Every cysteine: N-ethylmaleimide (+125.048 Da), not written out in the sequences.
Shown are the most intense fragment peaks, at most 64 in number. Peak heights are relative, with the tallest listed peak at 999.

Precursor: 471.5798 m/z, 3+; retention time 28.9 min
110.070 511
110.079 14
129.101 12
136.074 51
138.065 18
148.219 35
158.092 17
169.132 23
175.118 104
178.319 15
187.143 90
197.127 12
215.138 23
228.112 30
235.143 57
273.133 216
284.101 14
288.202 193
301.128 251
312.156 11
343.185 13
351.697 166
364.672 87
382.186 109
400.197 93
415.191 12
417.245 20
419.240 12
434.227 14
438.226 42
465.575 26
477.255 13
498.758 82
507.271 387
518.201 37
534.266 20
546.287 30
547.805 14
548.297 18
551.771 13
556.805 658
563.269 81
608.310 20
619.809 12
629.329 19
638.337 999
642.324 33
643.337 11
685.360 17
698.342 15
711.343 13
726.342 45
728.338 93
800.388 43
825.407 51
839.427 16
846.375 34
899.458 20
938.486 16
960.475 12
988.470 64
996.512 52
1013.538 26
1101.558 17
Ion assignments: imm H (110.070), imm Y (136.074), y1-NH3 (158.092), int. VP-CO (169.132), y1 (175.118), int. VP (197.127), a2 (273.133), y2 (288.202), b2 (301.128), int. PVD (312.156), y5-NH3++ (343.185), y5++ (351.697), b3-H2O (382.186), b3 (400.197), int. REE (415.191), y3 (417.245), b7++ (434.227), precursor-H2O+++ (465.575), y8++ (507.271), y4 (546.287), y9-H2O++ (547.805), y9-NH3++ (548.297), y9++ (556.805), b9++ (563.269), b10++ (619.809), y10-H2O++ (629.329), y10++ (638.337), y5-NH3 (685.360), b6 (711.343), int. PVDREE (726.342), y6-NH3 (800.388), y7-NH3 (899.458), y8-NH3 (996.512), y8 (1013.538)
Ranked matches:
1. HYVPVDREELR, 0.99
Modifications: none
Chemical formula: C62H97N19O19
Calculated mass: 1411.7208 Da
Precursor error: -2.3 ppm

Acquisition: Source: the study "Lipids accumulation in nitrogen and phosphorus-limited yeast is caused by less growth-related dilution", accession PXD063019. Species in the dataset: Yarrowia lipolytica and Rhodotorula toruloides. Conditions of this sample: strain: IFO0880; material: cells; method: label-free data-dependent acquisition, Orbitrap Fusion Lumos. Cleaved with trypsin. Method used for fragmentation: HCD.